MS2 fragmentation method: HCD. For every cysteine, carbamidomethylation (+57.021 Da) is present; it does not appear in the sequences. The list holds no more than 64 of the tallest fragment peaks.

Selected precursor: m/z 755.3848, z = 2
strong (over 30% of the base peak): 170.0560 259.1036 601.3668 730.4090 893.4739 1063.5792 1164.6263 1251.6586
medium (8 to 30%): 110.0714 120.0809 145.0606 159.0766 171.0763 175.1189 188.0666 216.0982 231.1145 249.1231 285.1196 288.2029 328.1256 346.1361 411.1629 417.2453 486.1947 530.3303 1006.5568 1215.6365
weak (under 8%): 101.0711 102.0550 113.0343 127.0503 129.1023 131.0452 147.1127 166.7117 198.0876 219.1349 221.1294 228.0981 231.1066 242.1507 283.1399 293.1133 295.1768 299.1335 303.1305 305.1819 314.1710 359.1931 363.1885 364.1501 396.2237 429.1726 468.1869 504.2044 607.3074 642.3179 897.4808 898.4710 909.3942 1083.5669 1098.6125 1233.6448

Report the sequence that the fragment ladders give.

Since the precursor at m/z 755.3848 has charge 2+, its neutral mass is 1508.755 Da.

Series: y; read from: C-terminus; start: water plus a proton (19.018):
y1 175.1189: +156.1011 = R
y2 288.2029: +113.0840 = L/I
y3 417.2453: +129.0424 = E
y4 530.3303: +113.0850 = L/I
y5 601.3668: +71.0365 = A
y6 730.4090: +129.0422 = E
y7 893.4739: +163.0649 = Y
y8 1006.5568: +113.0829 = L/I
y9 1063.5792: +57.0224 = G
y10 1164.6263: +101.0471 = T
y11 1251.6586: +87.0323 = S
Between the last y ion and the whole peptide (MH+): 258.10 = a mass that would fit E + E

Stepping through the b ions from the N-terminus, beginning from a proton (1.007):
b1 131.0452: +130.0379 = S with the terminal +43.01
b2 188.0666: +57.0214 = G
b3 259.1036: +71.0370 = A
b4 346.1361: +87.0325 = S
b6 504.2044: +158.0683 = a gap consistent with A + S, or G + T
b? 909.3942: +405.1898 = an unread stretch

Sequence matched: (+43.01)-SGASTGIYEALELR (theoretical mass 1508.747 Da). The masses do not tell L from I, so that choice is not read from the ladders.

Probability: 0.99
Explained peaks:
175.1189,y1
288.2029,y2
417.2453,y3
530.3303,y4
601.3668,y5
730.4090,y6
893.4739,y7
1006.5568,y8
1063.5792,y9
1164.6263,y10
1251.6586,y11
131.0452,b1
188.0666,b2
259.1036,b3
346.1361,b4
504.2044,b6
909.3942,b9
1233.6448,y11-H2O
170.0560,b2-H2O
328.1256,b4-H2O
429.1726,b5-H2O
486.1947,b6-H2O
231.1066,a3
159.0766,int AS
198.0876,int GAS-H2O
216.0982,int GAS
293.1133,int YE
314.1710,int EAL
359.1931,int STGI
364.1501,int YEA
102.0550,imm(E)